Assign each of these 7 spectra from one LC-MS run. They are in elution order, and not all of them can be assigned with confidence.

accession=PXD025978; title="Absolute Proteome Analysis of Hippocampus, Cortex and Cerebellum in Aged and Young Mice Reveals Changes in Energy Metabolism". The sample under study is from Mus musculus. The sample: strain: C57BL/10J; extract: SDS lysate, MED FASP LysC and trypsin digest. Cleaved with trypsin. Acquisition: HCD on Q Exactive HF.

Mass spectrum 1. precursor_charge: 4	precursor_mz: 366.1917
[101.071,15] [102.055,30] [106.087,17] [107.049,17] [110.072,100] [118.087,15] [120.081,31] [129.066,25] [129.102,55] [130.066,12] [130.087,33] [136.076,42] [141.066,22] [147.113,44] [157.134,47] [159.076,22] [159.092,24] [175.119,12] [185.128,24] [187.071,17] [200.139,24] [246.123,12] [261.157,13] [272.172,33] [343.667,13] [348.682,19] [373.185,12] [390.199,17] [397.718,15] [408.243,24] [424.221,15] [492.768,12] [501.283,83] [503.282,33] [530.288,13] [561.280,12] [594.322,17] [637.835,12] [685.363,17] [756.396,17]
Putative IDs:
- AN[+0.9840]SWWLRHHPR selected as M+1 [leaning]
- ANSWWLRHHPR selected as M+2 [doubtful]
Protein: Bifunctional purine biosynthesis protein ATIC (Atic, Q9CWJ9)
Protein positions: 462-472
Peak annotations under the best match: 110.072 [H immonium]; 159.076 [a2]; 159.092 [W immonium]; 175.119 [y1]; 187.071 [b2]; 272.172 [y2]; 408.243 [y6(2+)]; 492.768 [y7-NH3(2+)]; 501.283 [y7(2+)]; 594.322 [y8(2+)]; 637.835 [y9(2+)]; 685.363 [y5-NH3]

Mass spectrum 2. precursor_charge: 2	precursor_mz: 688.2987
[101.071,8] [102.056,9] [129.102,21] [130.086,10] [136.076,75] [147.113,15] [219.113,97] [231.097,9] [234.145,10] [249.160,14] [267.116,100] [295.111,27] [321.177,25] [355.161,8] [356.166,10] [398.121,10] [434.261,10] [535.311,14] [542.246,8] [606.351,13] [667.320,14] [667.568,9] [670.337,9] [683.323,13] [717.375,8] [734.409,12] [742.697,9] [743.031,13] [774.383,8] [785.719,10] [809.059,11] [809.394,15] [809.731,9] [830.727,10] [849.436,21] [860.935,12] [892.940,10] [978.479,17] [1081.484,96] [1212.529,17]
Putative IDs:
- YMCEN[+0.9840]QATISSK [confident]
Theoretical neutral mass: 1374.5796 Da
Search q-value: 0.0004
Protein: Albumin (Alb, P07724)
Protein positions: 287-298
Residues whose order the peaks leave open: none
Peak annotations: 101.071 [Q immonium]; 102.056 [E immonium]; 129.102 [y1-H2O]; 130.086 [y1-NH3]; 136.076 [Y immonium]; 147.113 [y1]; 234.145 [y2]; 267.116 [a2]; 295.111 [b2]; 321.177 [y3]; 398.121 [b3]; 434.261 [y4]; 535.311 [y5]; 606.351 [y6]; 717.375 [y7-NH3]; 734.409 [y7]; 849.436 [y8]; 978.479 [y9]; 1081.484 [y10]; 1212.529 [y11]

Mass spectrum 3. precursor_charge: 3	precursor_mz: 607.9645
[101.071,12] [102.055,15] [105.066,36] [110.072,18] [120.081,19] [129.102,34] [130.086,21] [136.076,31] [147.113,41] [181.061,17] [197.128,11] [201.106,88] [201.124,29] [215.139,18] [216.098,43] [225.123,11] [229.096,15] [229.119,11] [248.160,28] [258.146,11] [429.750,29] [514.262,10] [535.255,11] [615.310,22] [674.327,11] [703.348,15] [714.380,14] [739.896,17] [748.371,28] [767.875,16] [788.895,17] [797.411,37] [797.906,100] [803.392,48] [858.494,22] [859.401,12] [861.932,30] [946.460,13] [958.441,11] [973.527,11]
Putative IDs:
- SQAEACRAVQEIMQEK selected as M+1 [fairly confident]
Theoretical neutral mass: 1819.8557 Da
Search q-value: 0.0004
Protein: Trifunctional purine biosynthetic protein adenosine-3 (Gart, Q64737)
Protein positions: 163-178
Residues whose order the peaks leave open: S1-Q2, A5-I12, M13-E15
Peak annotations: 101.071 [Q immonium]; 102.055 [E immonium]; 129.102 [y1-H2O]; 130.086 [y1-NH3]; 147.113 [y1]; 216.098 [b2]; 258.146 [y2-H2O]; 535.255 [y4]; 703.348 [y12(2+)]; 767.875 [y13(2+)]; 803.392 [y14(2+)]

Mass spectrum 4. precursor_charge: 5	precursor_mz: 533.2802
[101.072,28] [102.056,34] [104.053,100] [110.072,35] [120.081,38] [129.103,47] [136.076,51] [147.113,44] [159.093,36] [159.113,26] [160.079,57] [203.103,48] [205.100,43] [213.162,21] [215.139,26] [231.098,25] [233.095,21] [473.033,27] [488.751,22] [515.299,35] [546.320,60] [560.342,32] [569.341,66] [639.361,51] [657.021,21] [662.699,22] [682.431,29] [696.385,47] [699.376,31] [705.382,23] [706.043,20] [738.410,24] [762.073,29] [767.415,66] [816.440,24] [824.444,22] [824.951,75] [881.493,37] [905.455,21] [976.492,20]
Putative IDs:
- MTESVQSHIGSLNWGYRVALREK selected as M+1 [confident]
Theoretical neutral mass: 2660.3493 Da
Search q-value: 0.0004
Protein: Thioredoxin reductase 1, cytoplasmic (Txnrd1, Q9JMH6)
Protein positions: 215-237
Residues whose order the peaks leave open: M1-T2, S7-H8, G10-L12, G15-E22
Peak annotations: 101.072 [Q immonium]; 102.056 [E immonium]; 104.053 [M immonium]; 110.072 [H immonium]; 129.103 [y1-H2O]; 136.076 [Y immonium]; 147.113 [y1]; 159.093 [W immonium]; 203.103 [internal TE-CO]; 205.100 [a2]; 231.098 [internal TE]; 233.095 [b2]; 546.320 [y9(2+)]; 639.361 [y10(2+)]; 662.699 [y17(3+)]; 696.385 [y11(2+)]; 705.382 [y18(3+)]; 738.410 [y19(3+)]; 767.415 [y20(3+)]; 816.440 [y14-NH3(2+)]; 824.951 [y14(2+)]; 881.493 [y15(2+)]

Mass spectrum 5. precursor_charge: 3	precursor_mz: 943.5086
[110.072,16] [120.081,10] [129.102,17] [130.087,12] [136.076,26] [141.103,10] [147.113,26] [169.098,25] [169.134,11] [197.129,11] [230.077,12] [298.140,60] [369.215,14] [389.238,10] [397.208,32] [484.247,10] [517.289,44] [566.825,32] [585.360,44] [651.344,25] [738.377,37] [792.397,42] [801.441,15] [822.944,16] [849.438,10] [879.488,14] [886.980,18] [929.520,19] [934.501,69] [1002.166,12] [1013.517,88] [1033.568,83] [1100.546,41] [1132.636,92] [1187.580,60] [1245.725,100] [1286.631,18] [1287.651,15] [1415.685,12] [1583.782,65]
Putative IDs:
- ALSEHISPVVVIPAEVSSPDSEPVLEK [confident]
Theoretical neutral mass: 2827.4855 Da
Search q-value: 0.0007
Protein: Huntingtin-interacting protein 1 (Hip1, Q8VD75)
Protein positions: 303-329
Residues whose order the peaks leave open: A1-I6, P8-V9, P13-A14, E15-V16, P19-D20, S21-E22, P23-V24, L25-E26
Peak annotations: 110.072 [H immonium]; 129.102 [y1-H2O]; 130.087 [y1-NH3]; 141.103 [internal PA-CO]; 147.113 [y1]; 169.098 [internal PA]; 169.134 [internal PV-CO]; 197.129 [internal PV]; 298.140 [internal PAE]; 389.238 [y3]; 397.208 [internal PAEV]; 517.289 [b10(2+)]; 566.825 [b11(2+)]; 585.360 [y5]; 651.344 [b6]; 738.377 [b7]; 792.397 [y15(2+)]; 801.441 [y7]; 934.501 [b9]; 1013.517 [y9]; 1033.568 [b10]; 1100.546 [y10]; 1132.636 [b11]; 1187.580 [y11]; 1245.725 [b12]; 1415.685 [y13]; 1583.782 [y15]

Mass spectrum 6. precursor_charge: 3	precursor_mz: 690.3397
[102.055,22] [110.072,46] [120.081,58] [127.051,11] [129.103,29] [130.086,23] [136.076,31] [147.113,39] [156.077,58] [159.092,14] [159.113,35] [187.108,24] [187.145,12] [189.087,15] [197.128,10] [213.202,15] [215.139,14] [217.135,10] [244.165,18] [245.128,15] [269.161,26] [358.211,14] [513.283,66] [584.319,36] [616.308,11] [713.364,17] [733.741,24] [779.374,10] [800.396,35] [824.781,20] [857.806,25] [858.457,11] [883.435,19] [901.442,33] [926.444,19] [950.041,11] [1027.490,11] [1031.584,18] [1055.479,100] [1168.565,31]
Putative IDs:
- GDSSIRYFEITSEAPFLH [confident]
Theoretical neutral mass: 2067.9902 Da
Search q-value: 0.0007
Protein: Coronin-1A (Coro1a, O89053)
Protein positions: 288-305
Residues whose order the peaks leave open: G1-R6, P15-F16
Peak annotations: 102.055 [E immonium]; 110.072 [H immonium]; 120.081 [F immonium]; 136.076 [Y immonium]; 156.077 [y1]; 187.145 [internal IT-CO]; 189.087 [internal TS]; 197.128 [internal IT-H2O]; 215.139 [internal IT]; 217.135 [internal PF-CO]; 245.128 [internal PF]; 269.161 [y2]; 358.211 [internal PFL]; 513.283 [y4]; 584.319 [y5]; 616.308 [b6]; 713.364 [y6]; 779.374 [b7]; 800.396 [y7]; 883.435 [y8-H2O]; 901.442 [y8]; 926.444 [b8]; 1027.490 [a9]; 1055.479 [b9]; 1168.565 [b10]

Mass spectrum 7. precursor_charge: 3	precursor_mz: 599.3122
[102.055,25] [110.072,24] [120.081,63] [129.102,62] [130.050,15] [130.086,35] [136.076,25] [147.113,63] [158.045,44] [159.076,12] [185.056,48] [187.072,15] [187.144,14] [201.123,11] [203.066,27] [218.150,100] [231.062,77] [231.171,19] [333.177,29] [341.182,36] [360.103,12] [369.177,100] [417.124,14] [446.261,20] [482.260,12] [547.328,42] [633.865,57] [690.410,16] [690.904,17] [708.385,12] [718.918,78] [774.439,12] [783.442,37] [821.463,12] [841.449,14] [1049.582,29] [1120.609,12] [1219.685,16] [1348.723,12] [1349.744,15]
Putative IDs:
- N[+0.9840]DEGIAYRGLFIIDAK [fairly confident]
Theoretical neutral mass: 1794.9152 Da
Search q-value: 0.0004
Protein: Peroxiredoxin-2 (Prdx2, Q61171)
Protein positions: 120-135
Residues whose order the peaks leave open: N1-D2, A6-I12
Peak annotations: 102.055 [E immonium]; 120.081 [F immonium]; 129.102 [y1-H2O]; 130.086 [y1-NH3]; 136.076 [Y immonium]; 147.113 [y1]; 159.076 [internal EG-CO]; 187.072 [internal EG]; 201.123 [y2-NH3]; 203.066 [a2]; 218.150 [y2]; 231.062 [b2]; 333.177 [y3]; 360.103 [b3]; 417.124 [b4]; 446.261 [y4]; 633.865 [y11(2+)]; 690.410 [y12(2+)]; 718.918 [y13(2+)]; 774.439 [y14-H2O(2+)]; 783.442 [y14(2+)]